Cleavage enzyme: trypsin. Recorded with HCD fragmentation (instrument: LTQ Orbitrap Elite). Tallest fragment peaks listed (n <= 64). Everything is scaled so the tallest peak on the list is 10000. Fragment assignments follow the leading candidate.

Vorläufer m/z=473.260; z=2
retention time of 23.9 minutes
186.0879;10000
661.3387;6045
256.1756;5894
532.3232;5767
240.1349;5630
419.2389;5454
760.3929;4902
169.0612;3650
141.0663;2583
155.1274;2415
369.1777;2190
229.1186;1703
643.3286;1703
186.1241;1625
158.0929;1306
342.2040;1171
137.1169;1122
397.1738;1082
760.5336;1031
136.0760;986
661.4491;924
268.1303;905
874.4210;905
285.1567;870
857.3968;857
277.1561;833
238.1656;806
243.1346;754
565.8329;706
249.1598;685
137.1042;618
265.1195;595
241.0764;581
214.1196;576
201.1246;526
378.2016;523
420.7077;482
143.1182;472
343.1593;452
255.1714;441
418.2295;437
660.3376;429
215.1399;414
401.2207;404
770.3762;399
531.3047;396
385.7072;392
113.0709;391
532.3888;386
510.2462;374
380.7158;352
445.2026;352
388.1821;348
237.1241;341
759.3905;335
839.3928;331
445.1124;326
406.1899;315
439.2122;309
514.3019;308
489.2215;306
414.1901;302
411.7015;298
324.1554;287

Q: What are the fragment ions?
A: 136.08: imm(Y) | 137.12: y1-H2O | 155.13: y1 | 158.09: a2 | 169.06: b2-NH3 | 186.09: b2 | 186.12: internal NV-CO | 201.12: internal VE-CO | 214.12: internal NV | 215.14: internal EI-CO | 229.12: internal VE | 237.12: internal YT-CO | 238.17: y2-H2O | 243.13: internal EI | 249.16: internal IY-CO | 256.18: y2 | 265.12: internal YT | 268.13: b3-NH3 | 277.16: internal IY | 285.16: b3 | 342.20: internal VEI | 343.16: internal NVE | 378.20: internal IYT | 397.17: b4-NH3 | 419.24: y3 | 532.32: y4

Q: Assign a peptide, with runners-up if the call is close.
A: ANVEIYTK(+8)
Posterior probability: 99%
Competing matches: -

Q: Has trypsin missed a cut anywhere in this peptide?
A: No missed sites.

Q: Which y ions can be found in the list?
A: y1, y2, y3 and y4.

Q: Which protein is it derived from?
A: Glutaredoxin 3 (grxC, P0AC64), residues 2 to 9.